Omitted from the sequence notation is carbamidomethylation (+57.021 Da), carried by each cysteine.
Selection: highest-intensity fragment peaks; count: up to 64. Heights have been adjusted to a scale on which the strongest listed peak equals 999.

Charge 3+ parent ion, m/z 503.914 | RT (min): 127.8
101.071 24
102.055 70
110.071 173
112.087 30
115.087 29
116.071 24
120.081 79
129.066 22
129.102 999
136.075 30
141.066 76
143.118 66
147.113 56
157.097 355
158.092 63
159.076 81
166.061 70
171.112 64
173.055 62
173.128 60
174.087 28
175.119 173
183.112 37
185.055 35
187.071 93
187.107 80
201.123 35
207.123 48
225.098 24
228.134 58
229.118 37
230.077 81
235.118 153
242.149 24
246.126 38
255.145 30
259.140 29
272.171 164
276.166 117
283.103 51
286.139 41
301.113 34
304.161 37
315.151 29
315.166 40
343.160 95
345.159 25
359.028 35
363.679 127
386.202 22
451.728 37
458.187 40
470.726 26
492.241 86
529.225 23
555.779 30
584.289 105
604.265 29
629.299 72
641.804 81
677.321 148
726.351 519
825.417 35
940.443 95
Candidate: GVADGGIDVPHSETR
P(correct): 0.99
Molecular formula: C62H100N20O24
Explained intensity: 78%
Taxon: Brugia malayi
Neutral mass: 1508.720 Da
Stretches of unproven order: G1-V2, G6-I7, S12-E13
Interpreted peaks:
101.071 24 ?
102.055 70 E immonium
110.071 173 H immonium
112.087 30 R-NH3 immonium
115.087 29 ?
116.071 24 ?
120.081 79 ?
129.066 22 ?
129.102 999 a2
136.075 30 ?
141.066 76 ?
143.118 66 int. VA-CO
147.113 56 ?
157.097 355 b2
158.092 63 y1-NH3
159.076 81 int. AD-CO
166.061 70 ?
171.112 64 int. VA
173.055 62 int. DG
173.128 60 ?
174.087 28 ?
175.119 173 y1
183.112 37 ?
185.055 35 ?
187.071 93 int. AD
187.107 80 ?
201.123 35 int. ID-CO
207.123 48 int. PH-CO
225.098 24 int. HS
228.134 58 b3
229.118 37 int. ID
230.077 81 int. DGG
235.118 153 int. PH
242.149 24 ?
246.126 38 ?
255.145 30 ?
259.140 29 y2-NH3
272.171 164 ?
276.166 117 y2
283.103 51 ?
286.139 41 int. VAD
301.113 34 int. ADGG
304.161 37 ?
315.151 29 y5 2+
315.166 40 a4
343.160 95 b4
345.159 25 ?
359.028 35 ?
363.679 127 y6 2+
386.202 22 ?
451.728 37 ?
458.187 40 ?
470.726 26 y8 2+
492.241 86 y4
529.225 23 ?
555.779 30 y10 2+
584.289 105 y11 2+
604.265 29 ?
629.299 72 y5
641.804 81 y12 2+
677.321 148 y13 2+
726.351 519 y6
825.417 35 y7
940.443 95 y8

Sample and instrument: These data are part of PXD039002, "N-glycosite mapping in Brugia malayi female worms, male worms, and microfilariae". The sample material stems from Brugia malayi. Enzymatic digestion was performed using trypsin. The experiment used Q Exactive as its mass spectrometer.